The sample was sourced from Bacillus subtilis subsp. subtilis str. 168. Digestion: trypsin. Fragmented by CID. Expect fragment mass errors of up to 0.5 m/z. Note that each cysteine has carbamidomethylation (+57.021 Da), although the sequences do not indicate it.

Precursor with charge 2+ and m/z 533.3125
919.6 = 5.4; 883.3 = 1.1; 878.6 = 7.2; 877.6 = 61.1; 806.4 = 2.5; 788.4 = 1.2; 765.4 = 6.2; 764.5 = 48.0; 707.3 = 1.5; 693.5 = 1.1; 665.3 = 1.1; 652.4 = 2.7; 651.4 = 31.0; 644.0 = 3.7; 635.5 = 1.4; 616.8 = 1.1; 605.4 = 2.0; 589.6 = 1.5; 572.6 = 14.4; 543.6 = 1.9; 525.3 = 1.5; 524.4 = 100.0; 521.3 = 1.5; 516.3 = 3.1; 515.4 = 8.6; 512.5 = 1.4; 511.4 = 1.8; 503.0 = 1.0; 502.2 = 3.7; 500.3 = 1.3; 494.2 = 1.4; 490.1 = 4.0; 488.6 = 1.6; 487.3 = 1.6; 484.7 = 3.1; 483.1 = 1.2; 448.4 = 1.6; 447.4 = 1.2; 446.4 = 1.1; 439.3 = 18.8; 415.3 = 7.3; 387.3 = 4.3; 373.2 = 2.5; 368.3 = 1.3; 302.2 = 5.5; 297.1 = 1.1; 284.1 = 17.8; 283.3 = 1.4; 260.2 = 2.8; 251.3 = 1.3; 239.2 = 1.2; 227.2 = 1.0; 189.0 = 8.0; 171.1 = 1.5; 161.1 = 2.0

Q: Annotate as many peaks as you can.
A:
ion	m/z
y2	260.2
y3	373.2
y5	651.4
y6	764.5
y7	877.6
y7^2	439.3
y8^2	490.1
b2	189.0
b3	302.2
b4	415.3
b7	806.4
b8	919.6
b3-18	284.1
a4	387.3
a5	502.2
p-18^2	524.4
y5 iso1	652.4
y6 iso1	765.4
y7 iso1	878.6

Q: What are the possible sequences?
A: STLIDYLLK
Confidence: secure

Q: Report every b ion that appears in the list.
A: b2, b3, b4, b7 and b8.

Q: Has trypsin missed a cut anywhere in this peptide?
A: No site was missed.

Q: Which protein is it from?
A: 4-hydroxy-tetrahydrodipicolinate synthase (dapA, Q04796), residues 26 to 34.

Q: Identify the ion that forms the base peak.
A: Ion p-18^2 is the peak at m/z 524.4: the whole peptide after loss of water.